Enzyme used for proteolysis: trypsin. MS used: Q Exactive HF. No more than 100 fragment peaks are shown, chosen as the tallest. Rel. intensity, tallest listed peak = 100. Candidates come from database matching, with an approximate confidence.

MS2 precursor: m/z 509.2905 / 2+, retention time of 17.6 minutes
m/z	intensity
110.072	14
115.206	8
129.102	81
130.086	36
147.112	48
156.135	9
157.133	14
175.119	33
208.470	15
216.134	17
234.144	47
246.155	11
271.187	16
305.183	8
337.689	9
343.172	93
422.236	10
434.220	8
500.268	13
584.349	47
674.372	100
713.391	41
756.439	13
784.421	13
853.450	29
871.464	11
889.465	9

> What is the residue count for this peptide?
9 amino acid residues.

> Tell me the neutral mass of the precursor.
It comes to 1016.566 Da, via (m/z − 1.00728) × 2.

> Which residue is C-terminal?
K, that is, lysine.

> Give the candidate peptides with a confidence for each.
ALRKDEASK, almost certain, 99%

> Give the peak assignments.
129.102	y1-H2O
130.086	y1-NH3
147.112	y1
157.133	a2
216.134	y2-H2O
234.144	y2
305.183	y3
434.220	y4
584.349	b5
713.391	b6
756.439	a7
784.421	b7
853.450	b8-H2O
871.464	b8

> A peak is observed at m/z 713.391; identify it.
The annotation at m/z 713.391 is b6, which stands for the first 6 residues (ALRKDE), charge 1+.

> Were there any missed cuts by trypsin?
2 found, after R3 and K4.

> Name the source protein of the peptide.
ELKS/Rab6-interacting/CAST family member 1 (ERC1, Q8IUD2), residues 199 to 207.

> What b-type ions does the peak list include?
b5, b6, b7 and b8.